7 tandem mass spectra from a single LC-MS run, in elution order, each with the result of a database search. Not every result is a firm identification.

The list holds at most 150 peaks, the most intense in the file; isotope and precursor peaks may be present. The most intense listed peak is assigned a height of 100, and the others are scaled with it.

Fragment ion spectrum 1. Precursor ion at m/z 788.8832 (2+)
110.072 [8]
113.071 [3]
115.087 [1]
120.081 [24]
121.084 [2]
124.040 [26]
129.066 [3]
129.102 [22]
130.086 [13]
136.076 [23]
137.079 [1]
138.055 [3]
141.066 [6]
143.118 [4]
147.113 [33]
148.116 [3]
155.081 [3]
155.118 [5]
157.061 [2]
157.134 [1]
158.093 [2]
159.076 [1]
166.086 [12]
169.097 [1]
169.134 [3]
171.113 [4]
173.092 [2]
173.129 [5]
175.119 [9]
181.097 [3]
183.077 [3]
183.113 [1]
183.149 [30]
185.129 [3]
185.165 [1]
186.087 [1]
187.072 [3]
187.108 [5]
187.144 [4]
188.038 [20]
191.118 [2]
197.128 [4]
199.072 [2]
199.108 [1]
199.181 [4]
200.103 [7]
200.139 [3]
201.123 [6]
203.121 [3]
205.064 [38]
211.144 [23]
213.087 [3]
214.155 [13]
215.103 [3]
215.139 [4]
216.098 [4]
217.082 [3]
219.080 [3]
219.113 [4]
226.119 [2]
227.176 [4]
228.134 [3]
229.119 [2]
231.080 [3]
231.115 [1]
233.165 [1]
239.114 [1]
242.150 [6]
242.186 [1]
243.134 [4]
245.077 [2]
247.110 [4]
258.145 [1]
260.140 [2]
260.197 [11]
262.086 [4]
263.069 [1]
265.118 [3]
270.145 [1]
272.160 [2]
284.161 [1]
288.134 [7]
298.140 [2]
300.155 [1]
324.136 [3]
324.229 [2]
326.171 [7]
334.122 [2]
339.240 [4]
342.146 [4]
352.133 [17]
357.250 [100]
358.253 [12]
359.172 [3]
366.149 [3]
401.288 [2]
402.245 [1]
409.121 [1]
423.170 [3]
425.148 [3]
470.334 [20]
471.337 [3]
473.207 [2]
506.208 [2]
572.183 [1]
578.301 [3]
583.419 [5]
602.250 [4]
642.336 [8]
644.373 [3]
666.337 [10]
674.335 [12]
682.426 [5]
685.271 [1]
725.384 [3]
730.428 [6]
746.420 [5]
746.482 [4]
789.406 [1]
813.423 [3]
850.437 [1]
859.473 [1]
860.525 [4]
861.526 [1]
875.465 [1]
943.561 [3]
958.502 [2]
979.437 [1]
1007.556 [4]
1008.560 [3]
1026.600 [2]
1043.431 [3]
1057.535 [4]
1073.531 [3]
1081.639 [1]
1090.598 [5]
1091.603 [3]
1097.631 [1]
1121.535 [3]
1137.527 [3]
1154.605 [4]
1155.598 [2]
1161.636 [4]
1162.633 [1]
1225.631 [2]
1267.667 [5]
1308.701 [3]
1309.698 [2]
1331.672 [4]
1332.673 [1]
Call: none found
Measured neutral mass: 1575.752 Da

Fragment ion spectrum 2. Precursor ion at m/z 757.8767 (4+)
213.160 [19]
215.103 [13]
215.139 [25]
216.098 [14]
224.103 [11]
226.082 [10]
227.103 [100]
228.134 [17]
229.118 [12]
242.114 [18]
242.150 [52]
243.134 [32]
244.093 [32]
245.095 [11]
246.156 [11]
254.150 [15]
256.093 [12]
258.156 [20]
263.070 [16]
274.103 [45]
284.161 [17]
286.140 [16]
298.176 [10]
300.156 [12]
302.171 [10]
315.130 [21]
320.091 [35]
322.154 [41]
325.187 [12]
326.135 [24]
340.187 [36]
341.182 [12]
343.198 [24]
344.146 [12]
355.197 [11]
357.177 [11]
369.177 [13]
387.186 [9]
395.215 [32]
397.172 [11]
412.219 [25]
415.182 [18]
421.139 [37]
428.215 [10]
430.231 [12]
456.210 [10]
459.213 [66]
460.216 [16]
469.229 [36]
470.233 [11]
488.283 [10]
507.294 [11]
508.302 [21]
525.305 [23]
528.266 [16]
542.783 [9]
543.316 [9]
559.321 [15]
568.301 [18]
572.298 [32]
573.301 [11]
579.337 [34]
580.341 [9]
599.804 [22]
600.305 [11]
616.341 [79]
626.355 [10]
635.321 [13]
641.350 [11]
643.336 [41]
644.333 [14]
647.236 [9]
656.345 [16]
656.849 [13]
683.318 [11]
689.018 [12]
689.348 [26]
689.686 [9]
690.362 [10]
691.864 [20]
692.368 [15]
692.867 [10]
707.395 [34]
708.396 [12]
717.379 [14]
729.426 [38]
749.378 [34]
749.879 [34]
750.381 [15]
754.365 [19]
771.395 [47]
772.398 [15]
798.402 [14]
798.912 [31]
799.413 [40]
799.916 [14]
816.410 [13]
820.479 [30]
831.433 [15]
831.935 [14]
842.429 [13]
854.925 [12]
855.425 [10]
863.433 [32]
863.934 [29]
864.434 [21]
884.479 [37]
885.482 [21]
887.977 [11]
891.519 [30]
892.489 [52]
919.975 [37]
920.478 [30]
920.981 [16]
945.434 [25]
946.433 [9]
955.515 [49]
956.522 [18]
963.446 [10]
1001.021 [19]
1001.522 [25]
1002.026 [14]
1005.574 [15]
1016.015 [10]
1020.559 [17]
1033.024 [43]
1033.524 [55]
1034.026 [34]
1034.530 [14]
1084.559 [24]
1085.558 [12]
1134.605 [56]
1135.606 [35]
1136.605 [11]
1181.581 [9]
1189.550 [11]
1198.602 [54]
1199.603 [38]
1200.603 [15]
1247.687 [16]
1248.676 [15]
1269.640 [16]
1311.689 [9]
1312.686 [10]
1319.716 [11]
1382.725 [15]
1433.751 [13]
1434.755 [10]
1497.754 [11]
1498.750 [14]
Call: none found
Measured neutral mass: 3027.478 Da
Several fragments fit a peptide of similar m/z: GIATSLTGDM[Oxidation]PEIEVDAINEALQALHM[Oxidation]R, charge 4, m/z 757.63; its peaks: b3 = 242.150, y2 = 322.154, b4 = 343.198, b5 = 430.231, y3 = 459.213, b6 = 543.316, y4 = 572.298, y5 = 643.336, y6 = 771.395, b9 = 816.410, y7 = 884.479, y8 = 955.515, b10 = 963.446, y9 = 1084.559, y10 = 1198.602, y11 = 1311.689, y12 = 1382.725, y13 = 1497.754

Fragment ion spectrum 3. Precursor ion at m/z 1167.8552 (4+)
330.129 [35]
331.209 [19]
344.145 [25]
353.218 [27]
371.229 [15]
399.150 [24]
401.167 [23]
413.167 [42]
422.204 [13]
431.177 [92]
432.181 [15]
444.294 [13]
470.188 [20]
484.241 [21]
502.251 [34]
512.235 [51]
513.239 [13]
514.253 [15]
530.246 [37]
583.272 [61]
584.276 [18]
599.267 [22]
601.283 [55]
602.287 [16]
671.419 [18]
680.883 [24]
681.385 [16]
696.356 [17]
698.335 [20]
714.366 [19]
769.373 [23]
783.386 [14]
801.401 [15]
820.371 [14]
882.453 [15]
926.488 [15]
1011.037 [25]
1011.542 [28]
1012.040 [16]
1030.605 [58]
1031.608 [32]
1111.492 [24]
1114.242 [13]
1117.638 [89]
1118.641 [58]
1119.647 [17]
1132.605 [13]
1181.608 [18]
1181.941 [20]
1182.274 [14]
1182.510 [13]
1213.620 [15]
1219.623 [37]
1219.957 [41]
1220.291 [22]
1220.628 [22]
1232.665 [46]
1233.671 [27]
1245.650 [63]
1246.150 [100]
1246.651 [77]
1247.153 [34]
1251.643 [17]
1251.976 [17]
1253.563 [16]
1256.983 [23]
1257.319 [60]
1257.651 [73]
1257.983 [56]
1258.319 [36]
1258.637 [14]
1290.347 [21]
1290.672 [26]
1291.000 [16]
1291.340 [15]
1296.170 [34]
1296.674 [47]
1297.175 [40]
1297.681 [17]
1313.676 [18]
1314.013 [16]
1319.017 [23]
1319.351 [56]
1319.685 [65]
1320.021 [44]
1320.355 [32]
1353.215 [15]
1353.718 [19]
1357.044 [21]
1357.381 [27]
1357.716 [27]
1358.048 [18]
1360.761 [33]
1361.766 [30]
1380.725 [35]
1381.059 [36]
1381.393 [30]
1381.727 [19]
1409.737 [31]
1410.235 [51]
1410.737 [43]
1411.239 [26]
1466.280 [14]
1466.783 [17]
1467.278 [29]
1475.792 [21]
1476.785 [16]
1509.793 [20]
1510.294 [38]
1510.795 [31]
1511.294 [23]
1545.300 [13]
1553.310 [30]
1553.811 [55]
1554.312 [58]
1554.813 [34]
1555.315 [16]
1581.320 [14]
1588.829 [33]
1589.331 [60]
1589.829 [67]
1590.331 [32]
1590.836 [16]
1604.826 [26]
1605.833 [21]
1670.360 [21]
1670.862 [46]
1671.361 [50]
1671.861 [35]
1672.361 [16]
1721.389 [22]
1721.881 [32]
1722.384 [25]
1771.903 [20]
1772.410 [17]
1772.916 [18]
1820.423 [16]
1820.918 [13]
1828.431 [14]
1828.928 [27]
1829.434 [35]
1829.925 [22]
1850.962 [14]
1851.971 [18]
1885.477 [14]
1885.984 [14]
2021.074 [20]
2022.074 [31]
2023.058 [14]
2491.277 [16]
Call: not identified
Measured neutral mass: 4667.392 Da

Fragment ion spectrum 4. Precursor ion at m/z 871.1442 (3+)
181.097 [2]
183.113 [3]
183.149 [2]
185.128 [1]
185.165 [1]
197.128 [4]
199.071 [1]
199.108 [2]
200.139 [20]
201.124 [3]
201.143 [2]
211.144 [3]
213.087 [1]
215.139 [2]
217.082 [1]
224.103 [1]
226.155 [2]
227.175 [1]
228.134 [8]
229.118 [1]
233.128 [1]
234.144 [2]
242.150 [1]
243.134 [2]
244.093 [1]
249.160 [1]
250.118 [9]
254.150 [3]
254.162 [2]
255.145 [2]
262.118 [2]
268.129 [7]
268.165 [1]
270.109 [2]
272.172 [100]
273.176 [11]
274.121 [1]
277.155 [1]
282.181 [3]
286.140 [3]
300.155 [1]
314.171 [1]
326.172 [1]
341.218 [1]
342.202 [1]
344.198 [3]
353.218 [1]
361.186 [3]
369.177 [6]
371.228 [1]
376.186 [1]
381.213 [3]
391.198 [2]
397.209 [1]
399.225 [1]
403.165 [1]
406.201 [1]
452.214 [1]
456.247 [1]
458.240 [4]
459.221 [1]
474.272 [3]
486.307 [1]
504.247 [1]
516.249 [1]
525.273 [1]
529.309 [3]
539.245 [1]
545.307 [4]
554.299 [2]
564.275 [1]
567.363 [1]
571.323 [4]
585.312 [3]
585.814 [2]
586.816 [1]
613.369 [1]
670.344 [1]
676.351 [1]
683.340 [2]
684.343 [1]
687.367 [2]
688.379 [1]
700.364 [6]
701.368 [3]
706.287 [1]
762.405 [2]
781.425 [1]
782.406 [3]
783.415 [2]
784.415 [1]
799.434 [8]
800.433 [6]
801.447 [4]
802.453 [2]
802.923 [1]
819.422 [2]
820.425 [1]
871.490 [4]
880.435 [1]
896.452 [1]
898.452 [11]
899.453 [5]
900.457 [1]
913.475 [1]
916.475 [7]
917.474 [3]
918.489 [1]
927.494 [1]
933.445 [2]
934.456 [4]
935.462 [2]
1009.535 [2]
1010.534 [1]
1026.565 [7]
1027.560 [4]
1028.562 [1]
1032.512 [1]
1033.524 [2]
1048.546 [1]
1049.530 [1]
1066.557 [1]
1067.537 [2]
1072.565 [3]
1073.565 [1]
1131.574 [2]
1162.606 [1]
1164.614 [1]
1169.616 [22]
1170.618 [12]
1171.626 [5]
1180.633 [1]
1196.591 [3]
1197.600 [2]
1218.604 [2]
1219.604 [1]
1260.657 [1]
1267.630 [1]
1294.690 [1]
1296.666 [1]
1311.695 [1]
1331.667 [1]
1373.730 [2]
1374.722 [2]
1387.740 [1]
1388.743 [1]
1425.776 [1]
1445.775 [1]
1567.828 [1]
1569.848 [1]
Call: no peptide assigned
Measured neutral mass: 2610.411 Da

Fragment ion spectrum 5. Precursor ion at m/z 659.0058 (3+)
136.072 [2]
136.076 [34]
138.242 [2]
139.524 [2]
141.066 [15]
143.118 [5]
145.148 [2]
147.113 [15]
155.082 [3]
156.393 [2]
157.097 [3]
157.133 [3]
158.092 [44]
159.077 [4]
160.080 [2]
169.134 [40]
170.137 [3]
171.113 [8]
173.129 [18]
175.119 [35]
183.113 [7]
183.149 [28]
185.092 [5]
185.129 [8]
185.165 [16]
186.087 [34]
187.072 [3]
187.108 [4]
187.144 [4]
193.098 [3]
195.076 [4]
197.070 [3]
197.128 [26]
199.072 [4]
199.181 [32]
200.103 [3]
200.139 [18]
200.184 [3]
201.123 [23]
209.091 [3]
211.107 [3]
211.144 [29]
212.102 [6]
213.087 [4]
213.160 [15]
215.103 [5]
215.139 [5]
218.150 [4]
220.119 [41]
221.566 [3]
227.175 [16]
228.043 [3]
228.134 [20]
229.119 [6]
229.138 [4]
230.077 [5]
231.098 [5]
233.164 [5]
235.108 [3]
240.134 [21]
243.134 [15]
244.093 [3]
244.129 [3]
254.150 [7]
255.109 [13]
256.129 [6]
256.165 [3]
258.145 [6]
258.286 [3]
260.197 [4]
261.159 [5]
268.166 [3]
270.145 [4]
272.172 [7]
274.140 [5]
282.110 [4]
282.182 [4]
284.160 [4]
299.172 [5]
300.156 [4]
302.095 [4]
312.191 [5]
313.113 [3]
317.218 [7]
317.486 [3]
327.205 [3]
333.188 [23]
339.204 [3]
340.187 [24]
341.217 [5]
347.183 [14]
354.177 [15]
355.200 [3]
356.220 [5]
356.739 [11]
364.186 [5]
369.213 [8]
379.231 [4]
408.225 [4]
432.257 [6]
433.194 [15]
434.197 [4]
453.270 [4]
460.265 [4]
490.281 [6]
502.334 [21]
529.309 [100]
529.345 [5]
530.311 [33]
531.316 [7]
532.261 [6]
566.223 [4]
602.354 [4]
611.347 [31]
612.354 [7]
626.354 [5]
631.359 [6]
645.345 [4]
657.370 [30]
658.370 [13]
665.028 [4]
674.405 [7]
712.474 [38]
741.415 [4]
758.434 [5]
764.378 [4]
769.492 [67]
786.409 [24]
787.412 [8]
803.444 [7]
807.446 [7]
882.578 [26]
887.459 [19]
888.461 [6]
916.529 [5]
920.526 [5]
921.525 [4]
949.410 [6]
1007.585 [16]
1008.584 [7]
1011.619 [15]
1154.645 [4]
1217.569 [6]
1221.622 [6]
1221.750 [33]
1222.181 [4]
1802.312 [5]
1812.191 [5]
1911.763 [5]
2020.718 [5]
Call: unidentified
Measured neutral mass: 1973.996 Da

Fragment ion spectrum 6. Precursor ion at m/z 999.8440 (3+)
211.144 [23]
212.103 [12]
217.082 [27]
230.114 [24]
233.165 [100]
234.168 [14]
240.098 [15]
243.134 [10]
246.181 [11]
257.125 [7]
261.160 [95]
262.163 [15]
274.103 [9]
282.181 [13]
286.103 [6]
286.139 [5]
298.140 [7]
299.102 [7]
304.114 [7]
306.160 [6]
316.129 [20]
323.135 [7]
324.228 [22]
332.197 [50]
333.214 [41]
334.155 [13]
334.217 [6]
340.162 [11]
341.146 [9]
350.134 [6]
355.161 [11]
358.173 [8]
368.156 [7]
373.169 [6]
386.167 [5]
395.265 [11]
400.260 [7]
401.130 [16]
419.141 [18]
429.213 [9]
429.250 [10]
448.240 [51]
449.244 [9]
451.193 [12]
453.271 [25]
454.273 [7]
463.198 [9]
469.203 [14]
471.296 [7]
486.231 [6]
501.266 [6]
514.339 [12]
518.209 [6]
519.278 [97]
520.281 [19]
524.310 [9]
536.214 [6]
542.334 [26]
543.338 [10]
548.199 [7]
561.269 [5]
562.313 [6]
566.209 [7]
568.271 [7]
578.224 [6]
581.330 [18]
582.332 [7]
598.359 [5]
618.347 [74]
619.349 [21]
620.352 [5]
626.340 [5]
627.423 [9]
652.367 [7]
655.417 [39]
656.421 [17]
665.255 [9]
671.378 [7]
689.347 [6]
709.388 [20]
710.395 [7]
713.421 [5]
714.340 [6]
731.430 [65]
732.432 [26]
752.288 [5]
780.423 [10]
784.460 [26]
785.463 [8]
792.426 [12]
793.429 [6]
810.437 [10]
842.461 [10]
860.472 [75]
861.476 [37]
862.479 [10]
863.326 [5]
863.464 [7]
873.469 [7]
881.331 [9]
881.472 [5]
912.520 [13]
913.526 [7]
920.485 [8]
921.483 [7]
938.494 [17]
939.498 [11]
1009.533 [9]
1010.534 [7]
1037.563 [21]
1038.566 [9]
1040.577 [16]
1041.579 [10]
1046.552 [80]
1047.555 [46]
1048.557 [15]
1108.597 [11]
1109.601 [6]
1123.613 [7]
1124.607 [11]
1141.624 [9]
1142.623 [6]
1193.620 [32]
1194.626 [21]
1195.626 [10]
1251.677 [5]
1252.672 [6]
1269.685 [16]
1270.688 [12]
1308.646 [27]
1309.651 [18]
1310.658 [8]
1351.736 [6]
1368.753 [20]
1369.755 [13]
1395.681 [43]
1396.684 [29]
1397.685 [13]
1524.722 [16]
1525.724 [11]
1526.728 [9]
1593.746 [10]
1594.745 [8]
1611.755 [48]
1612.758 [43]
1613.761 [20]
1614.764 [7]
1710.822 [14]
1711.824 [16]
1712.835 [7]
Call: no confident match
Measured neutral mass: 2996.510 Da

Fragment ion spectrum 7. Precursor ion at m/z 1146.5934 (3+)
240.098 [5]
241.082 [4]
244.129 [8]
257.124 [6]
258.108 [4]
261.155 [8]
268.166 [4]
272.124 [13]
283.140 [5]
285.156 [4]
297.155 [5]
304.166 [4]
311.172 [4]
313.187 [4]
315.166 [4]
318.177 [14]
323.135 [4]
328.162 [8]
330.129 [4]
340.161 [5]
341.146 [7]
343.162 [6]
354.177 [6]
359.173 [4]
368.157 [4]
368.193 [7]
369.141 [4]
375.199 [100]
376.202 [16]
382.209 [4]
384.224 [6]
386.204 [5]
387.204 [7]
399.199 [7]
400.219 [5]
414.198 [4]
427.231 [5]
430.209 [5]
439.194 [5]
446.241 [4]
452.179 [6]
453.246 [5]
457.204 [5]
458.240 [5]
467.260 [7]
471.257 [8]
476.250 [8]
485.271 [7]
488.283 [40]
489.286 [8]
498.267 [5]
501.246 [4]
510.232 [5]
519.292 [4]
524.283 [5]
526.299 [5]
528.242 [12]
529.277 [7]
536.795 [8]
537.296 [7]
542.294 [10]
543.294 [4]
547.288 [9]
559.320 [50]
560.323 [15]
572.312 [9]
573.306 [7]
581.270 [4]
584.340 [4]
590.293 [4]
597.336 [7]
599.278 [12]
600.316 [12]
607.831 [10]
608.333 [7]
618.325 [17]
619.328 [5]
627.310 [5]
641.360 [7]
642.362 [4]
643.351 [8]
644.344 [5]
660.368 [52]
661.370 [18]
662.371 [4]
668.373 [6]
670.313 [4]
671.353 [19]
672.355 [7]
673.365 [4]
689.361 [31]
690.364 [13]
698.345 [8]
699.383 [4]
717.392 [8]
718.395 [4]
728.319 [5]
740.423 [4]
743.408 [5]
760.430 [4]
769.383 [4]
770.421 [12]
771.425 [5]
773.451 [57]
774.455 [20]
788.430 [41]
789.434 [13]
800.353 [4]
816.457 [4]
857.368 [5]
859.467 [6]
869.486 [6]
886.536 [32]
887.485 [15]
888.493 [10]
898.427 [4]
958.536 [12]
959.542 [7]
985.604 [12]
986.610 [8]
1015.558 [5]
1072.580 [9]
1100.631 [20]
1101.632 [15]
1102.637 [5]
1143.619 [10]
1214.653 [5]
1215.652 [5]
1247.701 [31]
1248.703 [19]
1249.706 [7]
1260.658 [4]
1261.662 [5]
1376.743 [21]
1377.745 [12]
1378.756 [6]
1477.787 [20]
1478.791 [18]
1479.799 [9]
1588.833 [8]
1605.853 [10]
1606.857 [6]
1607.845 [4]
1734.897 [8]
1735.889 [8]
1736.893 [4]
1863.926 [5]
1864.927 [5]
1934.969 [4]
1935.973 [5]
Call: unknown
Measured neutral mass: 3436.758 Da

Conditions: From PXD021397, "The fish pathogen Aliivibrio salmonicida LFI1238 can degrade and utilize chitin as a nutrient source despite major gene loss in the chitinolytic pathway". Material from Aliivibrio salmonicida LFI1238 was analysed. Cultures in minimal medium with 1% beta-chitin harvested at mid-exponential phase; supernatant, pellet and chitin-bound fractions; BugBuster lysis, TCA precipitation, short SDS-gel cleanup, in-gel trypsin digestion, C18 ZipTip; label-free LC-MS/MS on Q Exactive. Conditions of this sample: strain: LFI1238; medium: minimal medium with 1% beta-chitin as sole carbon source; time: mid-exponential phase. The enzyme used for digestion was trypsin. Setup: Q Exactive, HCD.